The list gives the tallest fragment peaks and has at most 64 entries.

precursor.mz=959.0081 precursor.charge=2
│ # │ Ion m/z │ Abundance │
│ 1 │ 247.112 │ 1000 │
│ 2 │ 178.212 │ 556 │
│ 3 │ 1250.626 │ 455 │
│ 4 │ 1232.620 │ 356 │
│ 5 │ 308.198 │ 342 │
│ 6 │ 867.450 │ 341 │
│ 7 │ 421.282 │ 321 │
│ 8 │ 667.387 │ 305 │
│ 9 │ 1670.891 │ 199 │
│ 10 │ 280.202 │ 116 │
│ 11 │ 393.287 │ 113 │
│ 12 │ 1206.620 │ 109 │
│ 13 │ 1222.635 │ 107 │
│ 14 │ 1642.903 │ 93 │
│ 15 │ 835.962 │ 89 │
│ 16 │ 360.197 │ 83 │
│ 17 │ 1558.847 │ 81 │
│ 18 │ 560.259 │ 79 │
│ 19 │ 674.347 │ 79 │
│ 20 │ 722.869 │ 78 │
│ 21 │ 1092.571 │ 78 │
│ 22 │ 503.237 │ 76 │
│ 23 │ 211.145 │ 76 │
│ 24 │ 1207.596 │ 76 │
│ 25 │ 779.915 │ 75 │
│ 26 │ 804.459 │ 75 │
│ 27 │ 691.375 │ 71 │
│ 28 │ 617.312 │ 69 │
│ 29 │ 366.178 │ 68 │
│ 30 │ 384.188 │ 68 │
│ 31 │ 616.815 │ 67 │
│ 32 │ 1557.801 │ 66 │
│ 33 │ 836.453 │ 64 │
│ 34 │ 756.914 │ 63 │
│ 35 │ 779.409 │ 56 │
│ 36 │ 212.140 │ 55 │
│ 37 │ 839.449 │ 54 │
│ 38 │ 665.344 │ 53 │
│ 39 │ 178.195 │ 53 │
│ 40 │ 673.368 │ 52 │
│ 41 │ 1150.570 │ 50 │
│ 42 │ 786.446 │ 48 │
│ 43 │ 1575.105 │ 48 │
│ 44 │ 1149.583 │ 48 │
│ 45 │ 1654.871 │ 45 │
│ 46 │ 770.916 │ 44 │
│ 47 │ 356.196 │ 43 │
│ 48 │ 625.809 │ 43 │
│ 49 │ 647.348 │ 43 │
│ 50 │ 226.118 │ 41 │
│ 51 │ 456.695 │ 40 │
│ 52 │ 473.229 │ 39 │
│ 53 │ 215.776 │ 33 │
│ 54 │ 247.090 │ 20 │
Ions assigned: y2 +PM = 247.112; y3 +L = 360.197; y6 +PPL = 667.387; b3 +DHL = 366.178; b4 +H = 503.237; b5 +G = 560.259; b8 +PPL = 867.450; b10 +PQ = 1092.571; b11 +G = 1149.583; b12 +T = 1250.626; b13 2+ +P = 674.347; b14 2+ +P = 722.869; b15 +L = 1557.801; b15 2+ = 779.409; b16 +L = 1670.891; b16 2+ = 835.962; b12-H2O = 1232.620; b12-H2O 2+ = 616.815; b12-NH3 2+ = 617.312; b13-H2O 2+ = 665.344; a8 = 839.449; a12 = 1222.635; a16 = 1642.903; PL internal = 211.145; PQ internal = 226.118; PPL internal = 308.198; PQGT internal = 384.188; PPLL internal = 421.282; b15 2+ M+1 = 779.915
Possible peptides: {"DHLHGPPLPQGTPPLLPM": "99%"}
Formula: C88H137N23O23S | Calculated mass: 1915.9978 Da | Cleavage: one end was not made by the enzyme

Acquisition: organism=Macaca mulatta. Conditions of this sample: material: depleted plasma; health: cortical injury of primary motor cortex; time: 14 days after injury (before second infusion). Proteins were cut into peptides with trypsin. Fragmentation by HCD; spectra measured on Orbitrap Fusion Lumos.